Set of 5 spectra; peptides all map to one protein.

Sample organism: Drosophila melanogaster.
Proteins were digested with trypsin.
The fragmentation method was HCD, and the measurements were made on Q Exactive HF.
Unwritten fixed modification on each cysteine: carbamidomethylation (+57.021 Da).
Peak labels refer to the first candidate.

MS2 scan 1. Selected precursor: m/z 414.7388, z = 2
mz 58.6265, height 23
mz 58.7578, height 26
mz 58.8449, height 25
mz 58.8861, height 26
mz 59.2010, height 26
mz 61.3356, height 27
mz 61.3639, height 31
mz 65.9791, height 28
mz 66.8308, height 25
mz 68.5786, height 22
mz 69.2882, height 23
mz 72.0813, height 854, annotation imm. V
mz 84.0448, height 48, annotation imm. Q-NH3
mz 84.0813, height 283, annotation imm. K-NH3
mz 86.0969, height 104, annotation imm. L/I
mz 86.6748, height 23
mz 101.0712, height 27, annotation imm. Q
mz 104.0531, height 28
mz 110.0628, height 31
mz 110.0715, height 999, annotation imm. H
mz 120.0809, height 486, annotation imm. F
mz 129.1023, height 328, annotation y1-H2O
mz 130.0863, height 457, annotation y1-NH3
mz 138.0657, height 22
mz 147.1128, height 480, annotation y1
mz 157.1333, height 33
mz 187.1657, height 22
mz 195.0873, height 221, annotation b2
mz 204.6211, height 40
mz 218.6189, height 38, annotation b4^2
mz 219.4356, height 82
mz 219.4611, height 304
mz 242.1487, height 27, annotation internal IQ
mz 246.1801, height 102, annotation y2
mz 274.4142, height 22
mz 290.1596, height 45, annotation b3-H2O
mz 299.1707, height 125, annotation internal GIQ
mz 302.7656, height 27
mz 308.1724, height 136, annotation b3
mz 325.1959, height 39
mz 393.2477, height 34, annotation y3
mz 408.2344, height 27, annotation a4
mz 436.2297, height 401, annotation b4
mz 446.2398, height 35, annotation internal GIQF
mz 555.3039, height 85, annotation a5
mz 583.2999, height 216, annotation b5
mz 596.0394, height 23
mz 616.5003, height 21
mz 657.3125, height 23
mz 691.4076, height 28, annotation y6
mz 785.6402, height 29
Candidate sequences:
1. HGIQFVK: almost certain

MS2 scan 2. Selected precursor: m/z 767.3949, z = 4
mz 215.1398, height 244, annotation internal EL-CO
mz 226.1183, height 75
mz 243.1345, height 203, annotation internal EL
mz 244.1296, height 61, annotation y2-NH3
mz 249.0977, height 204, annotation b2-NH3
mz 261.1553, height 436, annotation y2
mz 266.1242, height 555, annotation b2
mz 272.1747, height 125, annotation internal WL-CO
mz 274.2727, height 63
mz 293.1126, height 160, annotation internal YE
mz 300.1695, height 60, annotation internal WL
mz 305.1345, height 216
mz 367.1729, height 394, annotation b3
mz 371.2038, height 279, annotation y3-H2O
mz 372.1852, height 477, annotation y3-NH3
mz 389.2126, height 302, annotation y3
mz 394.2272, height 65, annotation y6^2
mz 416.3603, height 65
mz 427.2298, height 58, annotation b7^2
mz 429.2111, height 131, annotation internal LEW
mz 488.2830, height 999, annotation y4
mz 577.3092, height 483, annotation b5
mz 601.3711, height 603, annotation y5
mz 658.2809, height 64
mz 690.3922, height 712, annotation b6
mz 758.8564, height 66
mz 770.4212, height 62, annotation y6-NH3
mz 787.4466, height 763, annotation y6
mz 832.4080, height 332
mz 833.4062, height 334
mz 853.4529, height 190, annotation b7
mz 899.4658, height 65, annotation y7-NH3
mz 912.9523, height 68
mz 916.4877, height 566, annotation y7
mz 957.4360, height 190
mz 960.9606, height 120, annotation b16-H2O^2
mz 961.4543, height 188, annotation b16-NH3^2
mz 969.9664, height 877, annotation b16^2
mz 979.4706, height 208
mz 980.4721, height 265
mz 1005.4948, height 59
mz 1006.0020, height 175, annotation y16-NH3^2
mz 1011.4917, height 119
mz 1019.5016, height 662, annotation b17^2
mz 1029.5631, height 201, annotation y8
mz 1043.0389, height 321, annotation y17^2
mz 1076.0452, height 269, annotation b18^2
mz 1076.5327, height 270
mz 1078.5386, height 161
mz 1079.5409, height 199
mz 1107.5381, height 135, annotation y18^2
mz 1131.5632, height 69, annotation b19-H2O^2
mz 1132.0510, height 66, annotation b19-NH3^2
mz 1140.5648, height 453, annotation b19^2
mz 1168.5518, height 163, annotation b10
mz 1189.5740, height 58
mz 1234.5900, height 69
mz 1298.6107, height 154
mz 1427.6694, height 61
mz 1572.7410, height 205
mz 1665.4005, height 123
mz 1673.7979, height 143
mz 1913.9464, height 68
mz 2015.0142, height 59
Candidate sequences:
1. HQTPIIYEGELQREEDVLEWLVQNK: almost certain
Probably co-isolated: STLTDMAIASGGIVFGDDADLVK (3+), giving y8 832.4080, b8 833.4062, y9 979.4706, y10 1078.5386

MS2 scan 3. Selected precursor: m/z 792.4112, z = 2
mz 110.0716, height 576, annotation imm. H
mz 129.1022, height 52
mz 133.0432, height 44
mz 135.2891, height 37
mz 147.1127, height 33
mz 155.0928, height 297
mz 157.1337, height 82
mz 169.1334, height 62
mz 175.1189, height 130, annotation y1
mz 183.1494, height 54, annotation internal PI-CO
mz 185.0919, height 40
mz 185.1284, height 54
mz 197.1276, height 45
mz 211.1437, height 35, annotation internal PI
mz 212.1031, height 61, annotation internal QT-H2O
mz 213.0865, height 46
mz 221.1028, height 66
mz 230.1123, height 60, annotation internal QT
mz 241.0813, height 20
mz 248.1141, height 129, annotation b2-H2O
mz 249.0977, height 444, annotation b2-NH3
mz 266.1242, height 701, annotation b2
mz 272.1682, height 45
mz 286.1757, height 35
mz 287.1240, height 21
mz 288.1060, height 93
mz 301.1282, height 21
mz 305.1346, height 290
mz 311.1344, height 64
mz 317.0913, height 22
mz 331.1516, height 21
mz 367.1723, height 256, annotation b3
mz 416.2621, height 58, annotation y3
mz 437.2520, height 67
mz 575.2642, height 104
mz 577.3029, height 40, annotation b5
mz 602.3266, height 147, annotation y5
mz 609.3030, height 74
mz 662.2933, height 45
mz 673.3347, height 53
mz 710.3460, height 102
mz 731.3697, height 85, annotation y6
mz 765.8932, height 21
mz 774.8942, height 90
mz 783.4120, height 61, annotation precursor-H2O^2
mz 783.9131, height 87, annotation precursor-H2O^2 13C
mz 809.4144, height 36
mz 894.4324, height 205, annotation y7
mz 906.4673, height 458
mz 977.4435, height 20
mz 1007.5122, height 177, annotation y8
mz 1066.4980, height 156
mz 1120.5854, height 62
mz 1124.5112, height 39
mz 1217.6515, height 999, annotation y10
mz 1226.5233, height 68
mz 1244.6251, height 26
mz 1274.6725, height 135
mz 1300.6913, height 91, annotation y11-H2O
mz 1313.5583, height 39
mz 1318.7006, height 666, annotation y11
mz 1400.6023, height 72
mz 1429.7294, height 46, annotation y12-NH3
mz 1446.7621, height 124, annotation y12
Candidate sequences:
1. HQTPIIYEGELQR: almost certain
Probably co-isolated: ALSSCCPVTGDVYR (2+), giving b2 185.1284, y3 437.2520, y5 609.3030, y6 710.3460, y7 809.4144, y8 906.4673, y9 1066.4980, y10 1226.5233, y11 1313.5583, y12 1400.6023

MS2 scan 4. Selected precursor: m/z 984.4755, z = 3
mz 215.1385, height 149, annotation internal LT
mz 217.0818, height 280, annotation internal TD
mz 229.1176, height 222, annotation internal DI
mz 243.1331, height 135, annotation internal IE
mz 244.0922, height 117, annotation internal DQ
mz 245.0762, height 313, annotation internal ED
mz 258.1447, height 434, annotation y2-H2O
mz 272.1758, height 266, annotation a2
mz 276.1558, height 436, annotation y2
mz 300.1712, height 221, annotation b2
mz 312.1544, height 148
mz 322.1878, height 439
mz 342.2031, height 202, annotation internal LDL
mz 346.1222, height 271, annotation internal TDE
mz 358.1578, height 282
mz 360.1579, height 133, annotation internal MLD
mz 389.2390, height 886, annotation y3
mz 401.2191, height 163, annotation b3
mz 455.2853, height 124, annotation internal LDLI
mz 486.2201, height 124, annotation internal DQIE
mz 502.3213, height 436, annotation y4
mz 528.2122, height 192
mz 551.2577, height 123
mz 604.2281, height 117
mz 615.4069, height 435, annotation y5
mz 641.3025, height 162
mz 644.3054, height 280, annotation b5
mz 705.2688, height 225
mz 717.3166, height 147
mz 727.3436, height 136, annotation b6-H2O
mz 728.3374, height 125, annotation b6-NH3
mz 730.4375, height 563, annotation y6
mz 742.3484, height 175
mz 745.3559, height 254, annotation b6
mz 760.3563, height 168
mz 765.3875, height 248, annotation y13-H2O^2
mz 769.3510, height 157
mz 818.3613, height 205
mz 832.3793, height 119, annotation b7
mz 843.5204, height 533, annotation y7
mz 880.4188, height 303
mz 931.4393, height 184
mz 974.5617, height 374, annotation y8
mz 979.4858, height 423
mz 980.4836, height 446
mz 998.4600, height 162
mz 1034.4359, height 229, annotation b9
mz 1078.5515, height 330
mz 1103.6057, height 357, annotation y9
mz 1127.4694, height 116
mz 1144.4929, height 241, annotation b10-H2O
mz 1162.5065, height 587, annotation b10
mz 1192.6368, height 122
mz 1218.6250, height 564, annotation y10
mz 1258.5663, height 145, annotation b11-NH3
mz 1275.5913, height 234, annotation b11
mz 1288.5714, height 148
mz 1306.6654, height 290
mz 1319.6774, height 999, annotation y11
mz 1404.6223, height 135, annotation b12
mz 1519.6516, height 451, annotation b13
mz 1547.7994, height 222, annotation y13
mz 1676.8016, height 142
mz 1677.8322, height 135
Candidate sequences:
1. WLTDQTSSDQIEDITDEMLDLIIEK: almost certain
Probably co-isolated: TVGLCGATPWEDLQIDIVVDTINDFR (3+), giving y2 322.1878, y4 551.2577, y7 880.4188, y8 979.4858, y9 1078.5515, y11 1306.6654

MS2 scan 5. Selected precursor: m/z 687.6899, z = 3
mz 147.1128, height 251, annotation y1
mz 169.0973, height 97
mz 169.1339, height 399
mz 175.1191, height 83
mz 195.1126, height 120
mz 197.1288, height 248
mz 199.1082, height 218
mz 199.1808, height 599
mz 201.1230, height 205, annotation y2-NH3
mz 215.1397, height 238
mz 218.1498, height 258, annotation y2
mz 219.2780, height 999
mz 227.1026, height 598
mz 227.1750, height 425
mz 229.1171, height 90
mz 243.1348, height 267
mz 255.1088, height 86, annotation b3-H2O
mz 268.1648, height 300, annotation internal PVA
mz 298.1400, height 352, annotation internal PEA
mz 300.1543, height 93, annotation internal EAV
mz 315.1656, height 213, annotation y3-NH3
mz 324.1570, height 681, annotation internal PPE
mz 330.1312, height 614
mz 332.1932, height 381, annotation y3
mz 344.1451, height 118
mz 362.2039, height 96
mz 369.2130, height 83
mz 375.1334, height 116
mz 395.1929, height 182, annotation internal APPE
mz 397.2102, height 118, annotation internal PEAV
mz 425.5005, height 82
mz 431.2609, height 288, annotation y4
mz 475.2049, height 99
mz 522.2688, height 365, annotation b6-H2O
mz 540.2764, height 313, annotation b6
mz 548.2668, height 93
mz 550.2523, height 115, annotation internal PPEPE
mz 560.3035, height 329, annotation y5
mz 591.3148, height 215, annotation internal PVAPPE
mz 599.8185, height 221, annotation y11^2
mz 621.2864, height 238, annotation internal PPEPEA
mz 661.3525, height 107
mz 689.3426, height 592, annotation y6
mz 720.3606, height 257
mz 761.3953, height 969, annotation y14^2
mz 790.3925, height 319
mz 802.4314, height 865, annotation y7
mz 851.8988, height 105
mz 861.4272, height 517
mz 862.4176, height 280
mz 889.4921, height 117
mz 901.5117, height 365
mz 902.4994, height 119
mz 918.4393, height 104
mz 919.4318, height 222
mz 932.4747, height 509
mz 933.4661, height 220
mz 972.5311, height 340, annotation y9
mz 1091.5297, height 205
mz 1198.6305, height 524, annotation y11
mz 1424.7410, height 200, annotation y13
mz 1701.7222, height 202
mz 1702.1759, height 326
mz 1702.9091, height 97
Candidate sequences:
1. GSQPVAPPEPEAVIEEVNAK: almost certain

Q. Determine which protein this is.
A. Hulk, isoform F (hlk, E1JGY6).